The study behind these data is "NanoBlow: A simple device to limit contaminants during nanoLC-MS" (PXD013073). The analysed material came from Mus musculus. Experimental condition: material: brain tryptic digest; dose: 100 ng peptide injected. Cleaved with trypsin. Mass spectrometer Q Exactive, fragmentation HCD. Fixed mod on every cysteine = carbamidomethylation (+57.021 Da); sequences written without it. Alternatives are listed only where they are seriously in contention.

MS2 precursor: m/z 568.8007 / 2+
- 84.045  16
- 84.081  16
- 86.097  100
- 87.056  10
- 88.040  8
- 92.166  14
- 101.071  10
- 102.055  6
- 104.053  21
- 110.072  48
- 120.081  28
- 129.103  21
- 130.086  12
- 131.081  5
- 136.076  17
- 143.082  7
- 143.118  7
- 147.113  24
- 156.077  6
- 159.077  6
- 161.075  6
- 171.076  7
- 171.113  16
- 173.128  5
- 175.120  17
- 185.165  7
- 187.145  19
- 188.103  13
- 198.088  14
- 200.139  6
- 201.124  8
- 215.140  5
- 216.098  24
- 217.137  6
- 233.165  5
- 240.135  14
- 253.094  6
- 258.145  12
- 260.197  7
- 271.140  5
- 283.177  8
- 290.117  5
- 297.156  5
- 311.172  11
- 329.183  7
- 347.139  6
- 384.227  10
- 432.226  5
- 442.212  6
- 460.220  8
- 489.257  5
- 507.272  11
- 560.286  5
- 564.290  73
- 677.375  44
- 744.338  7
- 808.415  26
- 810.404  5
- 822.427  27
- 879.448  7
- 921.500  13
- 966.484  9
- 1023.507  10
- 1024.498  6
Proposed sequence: LGSAMIGGFAGR
Confidence: almost certain
Other possibilities: none close
PTMs: none
Molecular formula: C49H81N15O14S
Theoretical neutral mass: 1135.5808 Da
Cleavages seen: 8 of 11
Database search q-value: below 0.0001
Protein: Myelin expression factor 2 (Myef2, Q8C854)
Protein positions: 426-437
Species: Mus musculus
Stretches of unproven order: G8-G11
Peak identities: 175.120 -> y1+ | 507.272 -> y5+ | 564.290 -> y6+ | 677.375 -> y7+ | 808.415 -> y8+ | 879.448 -> y9+ | 966.484 -> y10+ | 1023.507 -> y11+ | 171.113 -> b2+ | 258.145 -> b3+ | 329.183 -> b4+ | 460.220 -> b5+ | 240.135 -> b3-H2O+ | 311.172 -> b4-H2O+ | 442.212 -> b5-H2O+ | 143.118 -> a2+ | 432.226 -> a5+ | 560.286 -> precursor-NH3++ | 131.081 -> int SA-CO | 159.077 -> int SA | 198.088 -> int GSA-H2O | 216.098 -> int GSA | 290.117 -> int SAM | 347.139 -> int GSAM | 86.097 -> immonium L/I | 104.053 -> immonium M | 120.081 -> immonium F